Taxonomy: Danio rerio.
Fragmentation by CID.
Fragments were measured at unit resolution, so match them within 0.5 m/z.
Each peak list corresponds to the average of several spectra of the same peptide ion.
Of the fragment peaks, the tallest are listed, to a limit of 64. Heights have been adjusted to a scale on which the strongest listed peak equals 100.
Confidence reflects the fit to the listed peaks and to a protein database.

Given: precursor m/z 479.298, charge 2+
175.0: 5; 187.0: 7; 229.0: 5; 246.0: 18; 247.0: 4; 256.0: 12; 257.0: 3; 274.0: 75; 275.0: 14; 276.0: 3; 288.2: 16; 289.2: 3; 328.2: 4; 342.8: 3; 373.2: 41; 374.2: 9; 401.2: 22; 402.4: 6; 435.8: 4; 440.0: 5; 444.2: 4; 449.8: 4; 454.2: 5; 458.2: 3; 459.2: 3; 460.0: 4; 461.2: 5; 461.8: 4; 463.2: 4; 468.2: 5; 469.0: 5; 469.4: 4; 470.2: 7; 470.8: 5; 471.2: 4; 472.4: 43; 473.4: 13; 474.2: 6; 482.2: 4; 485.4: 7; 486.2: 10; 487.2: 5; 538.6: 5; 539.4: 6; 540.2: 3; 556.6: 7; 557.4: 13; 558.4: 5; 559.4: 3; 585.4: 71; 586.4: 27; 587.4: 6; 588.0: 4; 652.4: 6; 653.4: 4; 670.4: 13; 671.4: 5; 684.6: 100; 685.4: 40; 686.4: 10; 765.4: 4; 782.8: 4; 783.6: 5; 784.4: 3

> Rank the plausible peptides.
SWVLALLR (prob. 99%)

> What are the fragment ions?
175.0: y_1, 246.0: a_2, 256.0: b_2-H2O, 274.0: b_2, 288.2: y_2, 373.2: b_3, 374.2: b_3 13C, 401.2: y_3, 402.4: y_3 13C, 468.2: b_4-H2O, 472.4: y_4, 473.4: y_4 13C, 486.2: b_4, 557.4: b_5, 558.4: b_5 13C, 585.4: y_5, 586.4: y_5 13C, 652.4: b_6-H2O, 670.4: b_6, 671.4: b_6 13C, 684.6: y_6, 685.4: y_6 13C, 765.4: b_7-H2O, 783.6: b_7, 784.4: b_7 13C

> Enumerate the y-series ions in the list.
y1, y2, y3, y4, y5 and y6.